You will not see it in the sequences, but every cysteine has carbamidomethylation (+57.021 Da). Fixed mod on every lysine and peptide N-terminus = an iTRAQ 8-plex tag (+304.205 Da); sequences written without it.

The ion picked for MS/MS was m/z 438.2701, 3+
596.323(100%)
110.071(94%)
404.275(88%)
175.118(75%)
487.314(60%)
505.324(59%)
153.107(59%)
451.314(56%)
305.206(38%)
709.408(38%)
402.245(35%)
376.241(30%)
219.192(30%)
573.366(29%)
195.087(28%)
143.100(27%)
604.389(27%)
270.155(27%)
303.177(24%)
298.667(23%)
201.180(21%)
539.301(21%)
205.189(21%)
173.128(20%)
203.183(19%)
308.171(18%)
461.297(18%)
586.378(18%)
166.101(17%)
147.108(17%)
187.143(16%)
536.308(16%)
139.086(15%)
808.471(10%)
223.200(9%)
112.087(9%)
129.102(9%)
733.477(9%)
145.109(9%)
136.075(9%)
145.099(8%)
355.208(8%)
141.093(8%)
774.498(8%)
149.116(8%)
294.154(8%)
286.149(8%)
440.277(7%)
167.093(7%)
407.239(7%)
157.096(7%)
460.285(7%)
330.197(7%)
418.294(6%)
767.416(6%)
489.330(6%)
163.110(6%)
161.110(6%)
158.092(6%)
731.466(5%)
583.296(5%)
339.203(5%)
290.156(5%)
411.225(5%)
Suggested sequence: VTVLGHVQR
Probability: 99%
Monoisotopic mass: 1311.7930 Da
Precursor mass error: -3.4 ppm
Intensity explained: 58%
Bond coverage: 8 of 8
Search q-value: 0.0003
Measured neutral mass: 1311.788 Da
Order not shown by the fragments: none
Ion assignments: 175.118 y1, 303.177 y2, 402.245 y3, 539.301 y4, 270.155 y4(2+), 596.323 y5, 298.667 y5(2+), 709.408 y6, 355.208 y6(2+), 808.471 y7, 404.275 b1, 505.324 b2, 604.389 b3, 774.498 b5, 158.092 y1-NH3, 286.149 y2-NH3, 290.156 y5-NH3(2+), 487.314 b2-H2O, 586.378 b3-H2O, 167.093 internal-GH-CO, 195.087 internal-GH, 294.154 internal-GHV, 308.171 internal-LGH, 407.239 internal-VLGH, 110.071 imm. H, 112.087 imm. R-NH3

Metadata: The sample was digested using trypsin. Spectra were acquired on Q Exactive.